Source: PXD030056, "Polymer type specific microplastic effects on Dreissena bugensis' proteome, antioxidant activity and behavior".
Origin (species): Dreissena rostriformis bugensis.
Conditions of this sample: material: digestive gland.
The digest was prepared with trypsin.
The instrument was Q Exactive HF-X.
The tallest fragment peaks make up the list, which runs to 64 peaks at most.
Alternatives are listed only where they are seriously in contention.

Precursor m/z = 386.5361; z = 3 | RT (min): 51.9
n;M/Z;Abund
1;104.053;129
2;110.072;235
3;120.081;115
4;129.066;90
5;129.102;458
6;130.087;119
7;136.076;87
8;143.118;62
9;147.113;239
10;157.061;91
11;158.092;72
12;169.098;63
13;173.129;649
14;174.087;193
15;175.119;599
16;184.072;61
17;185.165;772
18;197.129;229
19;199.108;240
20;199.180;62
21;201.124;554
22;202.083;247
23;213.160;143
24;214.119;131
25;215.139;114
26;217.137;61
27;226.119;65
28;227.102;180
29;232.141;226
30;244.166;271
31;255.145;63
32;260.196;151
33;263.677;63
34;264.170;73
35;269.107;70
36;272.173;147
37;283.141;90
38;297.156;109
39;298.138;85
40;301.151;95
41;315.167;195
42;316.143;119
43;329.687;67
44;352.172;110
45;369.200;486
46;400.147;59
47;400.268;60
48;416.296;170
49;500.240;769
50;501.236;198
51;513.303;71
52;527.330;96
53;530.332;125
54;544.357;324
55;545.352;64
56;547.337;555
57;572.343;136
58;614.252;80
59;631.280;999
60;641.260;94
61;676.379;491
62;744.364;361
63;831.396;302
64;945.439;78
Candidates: {"IVNSLMMHGR": "99%"}
Formula: C48H84N16O13S2
Theoretical neutral mass: 1156.5845 Da
Protein match: Uncharacterized protein (DPMN_147786, A0A9D4J0X8)
Protein positions: 335-344
Peak labels:
mz,ion
175.12,y1
232.14,y2
369.20,y3
500.24,y4
631.28,y5
316.14,y5 2+
744.36,y6
831.40,y7
945.44,y8
213.16,b2
158.09,y1-NH3
352.17,y3-NH3
614.25,y5-NH3
185.17,a2
173.13,int(SL-CO)
174.09,int(NS-CO)
184.07,int(NS-H2O)
201.12,int(SL)
202.08,int(NS)
214.12,int(VN)
269.11,int(MH)
283.14,int(VNS-H2O)
297.16,int(NSL-H2O)
301.15,int(VNS)
315.17,int(NSL)
400.15,int(MMH)
104.05,imm M
110.07,imm H